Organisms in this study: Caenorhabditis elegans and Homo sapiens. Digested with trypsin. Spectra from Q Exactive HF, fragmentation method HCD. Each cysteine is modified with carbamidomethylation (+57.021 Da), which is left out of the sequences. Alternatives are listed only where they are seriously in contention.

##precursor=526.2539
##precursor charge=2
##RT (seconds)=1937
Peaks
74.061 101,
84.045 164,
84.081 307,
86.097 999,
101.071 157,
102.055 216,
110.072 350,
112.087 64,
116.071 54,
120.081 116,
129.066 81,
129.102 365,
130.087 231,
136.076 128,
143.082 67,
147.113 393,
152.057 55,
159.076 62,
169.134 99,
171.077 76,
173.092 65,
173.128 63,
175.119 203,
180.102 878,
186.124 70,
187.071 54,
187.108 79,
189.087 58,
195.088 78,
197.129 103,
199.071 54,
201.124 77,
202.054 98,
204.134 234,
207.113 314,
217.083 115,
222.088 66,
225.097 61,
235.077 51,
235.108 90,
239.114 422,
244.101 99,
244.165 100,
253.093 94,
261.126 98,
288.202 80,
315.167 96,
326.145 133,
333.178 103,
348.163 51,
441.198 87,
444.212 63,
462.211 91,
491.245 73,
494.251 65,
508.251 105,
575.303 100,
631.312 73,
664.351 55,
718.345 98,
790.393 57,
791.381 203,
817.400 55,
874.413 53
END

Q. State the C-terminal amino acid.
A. It is lysine (K).

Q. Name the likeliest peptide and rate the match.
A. LM[+15.9949]SEIEEGK (99%)

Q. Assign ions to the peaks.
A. 147.113 (y1 +K), 204.134 (y2 +G), 333.178 (y3 +E), 575.303 (y5 +IE), 791.381 (y7 +SE), 261.126 (b2 +LM[+15.9949]), 348.163 (b3 +S), 129.102 (y1-H2O), 130.087 (y1-NH3), 186.124 (y2-H2O), 187.108 (y2-NH3), 315.167 (y3-H2O), 444.212 (y4-H2O), 874.413 (y8-CH4SO), 197.129 (b2-CH4SO), 494.251 (precursor-CH4SO++), 84.045 (imm E-H2O), 84.081 (imm K-NH3), 86.097 (imm L/I), 102.055 (imm E)

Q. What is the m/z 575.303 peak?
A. The peak at m/z 575.303 is the ion y5, which here means the last 5 residues (IEEGK), charge 1+.